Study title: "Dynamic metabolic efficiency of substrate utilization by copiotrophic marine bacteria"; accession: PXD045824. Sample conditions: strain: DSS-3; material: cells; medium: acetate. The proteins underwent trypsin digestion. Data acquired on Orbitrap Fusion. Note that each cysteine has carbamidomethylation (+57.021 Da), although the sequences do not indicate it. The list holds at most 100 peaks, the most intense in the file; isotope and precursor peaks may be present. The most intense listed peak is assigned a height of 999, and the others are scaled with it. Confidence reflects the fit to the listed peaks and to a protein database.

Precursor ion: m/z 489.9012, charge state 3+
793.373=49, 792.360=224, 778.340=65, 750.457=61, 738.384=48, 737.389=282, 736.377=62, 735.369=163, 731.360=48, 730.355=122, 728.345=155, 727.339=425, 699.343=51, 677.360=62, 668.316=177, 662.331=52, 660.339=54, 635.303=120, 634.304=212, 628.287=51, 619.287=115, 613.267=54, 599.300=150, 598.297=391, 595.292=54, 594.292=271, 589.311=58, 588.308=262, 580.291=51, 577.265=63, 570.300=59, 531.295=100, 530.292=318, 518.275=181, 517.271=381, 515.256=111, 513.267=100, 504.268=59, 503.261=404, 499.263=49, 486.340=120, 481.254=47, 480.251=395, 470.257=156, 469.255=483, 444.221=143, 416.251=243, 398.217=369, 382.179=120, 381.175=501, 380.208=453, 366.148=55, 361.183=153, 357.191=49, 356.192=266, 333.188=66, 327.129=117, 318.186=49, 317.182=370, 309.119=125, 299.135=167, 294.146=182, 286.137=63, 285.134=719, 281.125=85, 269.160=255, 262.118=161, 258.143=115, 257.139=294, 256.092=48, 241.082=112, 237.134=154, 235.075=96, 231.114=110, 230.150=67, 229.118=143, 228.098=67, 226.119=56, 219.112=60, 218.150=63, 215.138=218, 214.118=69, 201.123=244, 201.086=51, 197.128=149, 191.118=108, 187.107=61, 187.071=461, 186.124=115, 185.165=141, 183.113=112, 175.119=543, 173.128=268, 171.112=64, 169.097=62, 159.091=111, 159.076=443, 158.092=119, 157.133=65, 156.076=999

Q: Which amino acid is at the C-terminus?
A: Lysine, K.

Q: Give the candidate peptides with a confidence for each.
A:
1. HFLAEEFNVSM(ox)K - high, 99%

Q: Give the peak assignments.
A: 230.150 y2-CH4SO | 257.139 a2 | 258.143 a2 iso1 | 285.134 b2 | 286.137 b2 iso1 | 294.146 y2 | 317.182 y3-CH4SO | 318.186 y3-CH4SO iso1 | 361.183 FNV internal | 380.208 b3-H2O | 381.175 y3 | 382.179 y3 iso1 | 398.217 b3 | 416.251 y4-CH4SO | 469.255 b4 | 470.257 b4 iso1 | 480.251 y4 | 481.254 y4 iso1 | 530.292 y5-CH4SO | 531.295 y5-CH4SO iso1 | 570.300 a5 | 577.265 y5-NH3 | 580.291 b5-H2O | 594.292 y5 | 595.292 y5 iso1 | 598.297 b5 | 599.300 b5 iso1 | 677.360 y6-CH4SO | 699.343 a6 | 727.339 b6 | 728.345 b6 iso1

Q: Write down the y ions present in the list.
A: y2, y3, y4 and y5.